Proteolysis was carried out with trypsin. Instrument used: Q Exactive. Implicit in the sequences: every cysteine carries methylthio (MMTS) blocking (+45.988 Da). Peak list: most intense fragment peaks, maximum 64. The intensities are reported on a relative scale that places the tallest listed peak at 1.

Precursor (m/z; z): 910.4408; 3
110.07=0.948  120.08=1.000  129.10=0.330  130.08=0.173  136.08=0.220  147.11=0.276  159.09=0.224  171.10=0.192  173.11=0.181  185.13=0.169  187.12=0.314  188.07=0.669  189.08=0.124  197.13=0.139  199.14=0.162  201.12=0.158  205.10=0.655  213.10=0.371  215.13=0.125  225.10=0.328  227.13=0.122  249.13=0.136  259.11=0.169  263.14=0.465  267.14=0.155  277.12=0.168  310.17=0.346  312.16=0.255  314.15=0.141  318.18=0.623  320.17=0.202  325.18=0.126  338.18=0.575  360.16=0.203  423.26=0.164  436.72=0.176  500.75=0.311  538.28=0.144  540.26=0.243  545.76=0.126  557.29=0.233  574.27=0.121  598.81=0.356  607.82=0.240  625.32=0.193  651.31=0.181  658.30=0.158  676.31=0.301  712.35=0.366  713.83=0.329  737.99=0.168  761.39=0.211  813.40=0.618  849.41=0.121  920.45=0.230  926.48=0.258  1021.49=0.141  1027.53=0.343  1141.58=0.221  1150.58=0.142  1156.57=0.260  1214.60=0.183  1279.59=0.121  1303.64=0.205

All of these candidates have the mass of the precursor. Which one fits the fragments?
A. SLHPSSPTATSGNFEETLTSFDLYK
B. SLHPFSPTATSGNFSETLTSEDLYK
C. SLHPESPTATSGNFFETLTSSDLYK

C

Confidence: strong, 90%
Matched peaks: 147.11 (y1); 310.17 (y2); 423.26 (y3); 538.28 (y4); 625.32 (y5); 712.35 (y6); 813.40 (y7); 926.48 (y8); 1027.53 (y9); 1156.57 (y10); 1303.64 (y11); 201.12 (b2); 338.18 (b3); 651.31 (b6); 849.41 (b8); 920.45 (b9); 1021.49 (b10); 1279.59 (b13); 713.83 (b14^2); 320.17 (b3-18); 545.76 (b11-18^2); 574.27 (b12-18^2); 110.07 (imm H); 120.08 (imm F); 136.08 (imm Y)